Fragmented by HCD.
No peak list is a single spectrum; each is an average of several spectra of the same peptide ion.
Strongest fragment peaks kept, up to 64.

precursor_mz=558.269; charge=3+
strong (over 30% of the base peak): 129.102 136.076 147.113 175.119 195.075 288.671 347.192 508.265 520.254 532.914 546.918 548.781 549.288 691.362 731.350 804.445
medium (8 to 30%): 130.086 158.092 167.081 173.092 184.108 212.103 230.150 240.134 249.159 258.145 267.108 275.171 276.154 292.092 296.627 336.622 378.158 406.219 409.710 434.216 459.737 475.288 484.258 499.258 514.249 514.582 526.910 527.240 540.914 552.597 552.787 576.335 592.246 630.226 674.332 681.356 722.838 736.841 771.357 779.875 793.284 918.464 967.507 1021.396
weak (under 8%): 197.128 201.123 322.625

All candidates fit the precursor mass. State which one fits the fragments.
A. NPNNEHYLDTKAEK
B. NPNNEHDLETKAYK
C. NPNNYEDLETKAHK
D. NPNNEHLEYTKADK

Answer: A, NPNNEHYLDTKAEK. The counts of b and y ions that match are 15 for A, 8 for B, 5 for C and 8 for D.

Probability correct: 0.99
Fragment assignments: 129.102 y1-H2O, 130.086 y1-NH3, 136.076 Imm-Y, 147.113 y1, 184.108 a2, 195.075 b2-NH3, 212.103 b2, 230.150 int(TK), 258.145 y2-H2O, 267.108 int(EH), 276.154 y2, 288.671 y5++, 347.192 y3, 475.288 y4, 484.258 y8++, 520.254 y13+++, 552.597 prec-NH3+++, 552.787 y9++, 576.335 y5, 592.246 int(PNNEH), 674.332 y11++, 691.362 y6, 722.838 y12-NH3++, 731.350 y12++, 771.357 y13-NH3++, 779.875 y13++, 804.445 y7, 967.507 y8